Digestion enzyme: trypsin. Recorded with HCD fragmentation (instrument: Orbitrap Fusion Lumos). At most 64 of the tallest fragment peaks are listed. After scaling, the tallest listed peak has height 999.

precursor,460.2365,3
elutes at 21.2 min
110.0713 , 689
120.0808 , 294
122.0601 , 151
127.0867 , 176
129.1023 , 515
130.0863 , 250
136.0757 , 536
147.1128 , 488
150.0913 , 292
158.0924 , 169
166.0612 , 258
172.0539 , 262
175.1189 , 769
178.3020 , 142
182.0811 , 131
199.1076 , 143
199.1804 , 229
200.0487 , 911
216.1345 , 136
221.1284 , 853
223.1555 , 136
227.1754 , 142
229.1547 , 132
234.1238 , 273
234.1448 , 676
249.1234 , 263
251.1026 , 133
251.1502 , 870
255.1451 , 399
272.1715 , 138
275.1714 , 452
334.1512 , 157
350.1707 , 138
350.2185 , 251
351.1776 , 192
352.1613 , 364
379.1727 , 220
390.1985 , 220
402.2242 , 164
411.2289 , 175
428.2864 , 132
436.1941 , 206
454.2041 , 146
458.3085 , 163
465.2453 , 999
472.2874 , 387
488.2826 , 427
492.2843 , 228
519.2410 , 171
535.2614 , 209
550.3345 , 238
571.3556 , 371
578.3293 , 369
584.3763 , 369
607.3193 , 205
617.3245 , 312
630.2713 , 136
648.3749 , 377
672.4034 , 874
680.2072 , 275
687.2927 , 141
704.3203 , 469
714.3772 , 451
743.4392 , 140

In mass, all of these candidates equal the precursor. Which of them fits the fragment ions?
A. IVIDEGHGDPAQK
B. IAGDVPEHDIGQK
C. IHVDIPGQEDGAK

Answer: C

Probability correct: 99%
Peak assignments: 465.2453 = b(4); 251.1502 = b(2); 110.0713 = imm. H; 129.1023 = y(1)-H2O; 147.1128 = y(1); 704.3203 = y(7); 275.1714 = y(3); 578.3293 = b(5); 352.1613 = int. HVD; 350.2185 = b(3); 130.0863 = y(1)-NH3; 550.3345 = a(5); 390.1985 = y(4); 519.2410 = y(5); 687.2927 = y(7)-NH3; 223.1555 = a(2); 630.2713 = y(6)-NH3